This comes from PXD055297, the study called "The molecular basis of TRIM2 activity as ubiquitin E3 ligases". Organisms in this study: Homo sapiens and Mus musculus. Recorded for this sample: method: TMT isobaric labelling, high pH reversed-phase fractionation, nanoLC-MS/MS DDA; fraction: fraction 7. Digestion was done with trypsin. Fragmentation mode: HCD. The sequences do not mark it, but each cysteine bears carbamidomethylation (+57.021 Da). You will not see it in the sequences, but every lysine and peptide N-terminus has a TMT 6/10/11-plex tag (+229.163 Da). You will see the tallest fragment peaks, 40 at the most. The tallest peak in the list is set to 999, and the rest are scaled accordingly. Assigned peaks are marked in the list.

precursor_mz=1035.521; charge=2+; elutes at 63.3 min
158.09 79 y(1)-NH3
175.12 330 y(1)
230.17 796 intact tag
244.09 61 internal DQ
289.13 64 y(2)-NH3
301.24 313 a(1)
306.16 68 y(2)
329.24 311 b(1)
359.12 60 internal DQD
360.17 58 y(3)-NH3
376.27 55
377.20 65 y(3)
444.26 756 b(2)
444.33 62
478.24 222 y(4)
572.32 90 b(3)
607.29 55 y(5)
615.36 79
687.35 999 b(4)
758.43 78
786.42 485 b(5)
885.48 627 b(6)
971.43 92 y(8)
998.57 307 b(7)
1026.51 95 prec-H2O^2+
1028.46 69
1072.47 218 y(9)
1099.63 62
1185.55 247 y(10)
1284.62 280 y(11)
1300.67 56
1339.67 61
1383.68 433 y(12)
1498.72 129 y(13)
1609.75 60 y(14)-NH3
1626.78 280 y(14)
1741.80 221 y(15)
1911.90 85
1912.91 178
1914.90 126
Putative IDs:
#1 VDQDVVITNSYETAMR: 0.99
Modified residues: only the fixed ones
Monoisotopic mass: 2069.0302 Da
Bonds covered: 13 of 15
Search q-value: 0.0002
From protein: Nipped-B-like protein (Nipbl, Q6KCD5)
Protein positions: 1515-1530
Taxon: Mus musculus
Order taken from the database: N9-Y11